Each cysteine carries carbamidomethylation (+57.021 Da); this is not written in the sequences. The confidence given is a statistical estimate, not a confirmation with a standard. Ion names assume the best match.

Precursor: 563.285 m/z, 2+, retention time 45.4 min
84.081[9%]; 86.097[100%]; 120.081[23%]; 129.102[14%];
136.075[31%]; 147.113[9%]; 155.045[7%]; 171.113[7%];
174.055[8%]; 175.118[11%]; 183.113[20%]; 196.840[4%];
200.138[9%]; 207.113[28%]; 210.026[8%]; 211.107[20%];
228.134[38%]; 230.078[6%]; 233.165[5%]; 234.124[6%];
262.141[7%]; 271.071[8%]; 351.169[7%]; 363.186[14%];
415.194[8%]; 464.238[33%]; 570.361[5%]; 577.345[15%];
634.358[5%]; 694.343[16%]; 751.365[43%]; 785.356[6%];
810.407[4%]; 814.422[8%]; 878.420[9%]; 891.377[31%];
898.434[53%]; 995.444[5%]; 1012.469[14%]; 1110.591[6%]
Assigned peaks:
- 147.113: y1 +K
- 262.141: y2 +D
- 363.186: y3 +T
- 464.238: y4 +T
- 694.343: y6 +MV
- 751.365: y7 +G
- 898.434: y8 +F
- 1012.469: y9 +N
- 228.134: b2 +LN
- 129.102: y1-18
- 995.444: y9-17
- 211.107: b2-17
- 415.194: b4-17
- 200.138: a2
- 84.081: imm K-17
- 86.097: imm L/I
- 120.081: imm F
Matches:
1. LNFGMVTTDK (prob. 99%)
Elemental formula: C49H80N12O16S
Intensity explained: 63%
Bond coverage: 8 of 9
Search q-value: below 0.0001
Protein match: Ribose-phosphate pyrophosphokinase 1 (SMACR_01739, A0A8S9A267)
Protein positions: 187-196

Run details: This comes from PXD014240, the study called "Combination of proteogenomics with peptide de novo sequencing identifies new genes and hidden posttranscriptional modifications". Taxon: Sordaria macrospora. The sample: strain: R19027 (wild type); genotype: wild type; genome: PRJNA391581; material: mycelium; time: 7 days; medium: BMM liquid medium; method: trypsin digestion, pH 8. For digestion, trypsin was used.